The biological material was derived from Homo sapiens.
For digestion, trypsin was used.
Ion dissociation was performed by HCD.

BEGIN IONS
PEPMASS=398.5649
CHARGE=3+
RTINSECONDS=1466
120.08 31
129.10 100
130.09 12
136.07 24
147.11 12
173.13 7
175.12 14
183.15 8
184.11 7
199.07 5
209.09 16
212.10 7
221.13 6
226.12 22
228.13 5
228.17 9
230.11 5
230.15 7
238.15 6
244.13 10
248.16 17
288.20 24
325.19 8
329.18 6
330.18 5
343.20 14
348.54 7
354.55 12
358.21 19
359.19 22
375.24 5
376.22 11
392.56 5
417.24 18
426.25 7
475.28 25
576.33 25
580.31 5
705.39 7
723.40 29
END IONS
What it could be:
* DKVKFTVQTK, probability 99%
Calculated monoisotopic mass: 1192.6816 Da
Cleavages seen: 8 of 9
Protein match: Sorting nexin-32 (SNX32, Q86XE0)
Position in protein: 38-47
Species: Homo sapiens
Measured neutral mass: 1192.673 Da
Residues whose order the peaks leave open: D1-K2
Matched peaks: {"y(1) +K": 147.11, "y(2) +T": 248.16, "y(3) +Q": 376.22, "y(4) +V": 475.28, "y(5) +T": 576.33, "y(6) +F": 723.40, "y(7)^2+ +K": 426.25, "b(2) +DK": 244.13, "b(3) +V": 343.20, "y(1)-18": 129.10, "y(1)-17": 130.09, "y(2)-18": 230.15, "y(3)-18": 358.21, "y(3)-17": 359.19, "y(6)-18": 705.39, "y(7)-18^2+": 417.24, "b(2)-18": 226.12, "b(3)-18": 325.19, "parent-18^3+": 392.56, "QT-18 internal": 212.10, "VQ internal": 228.13, "KV internal": 228.17, "QT internal": 230.11, "TVQ internal": 329.18, "Imm-F": 120.08}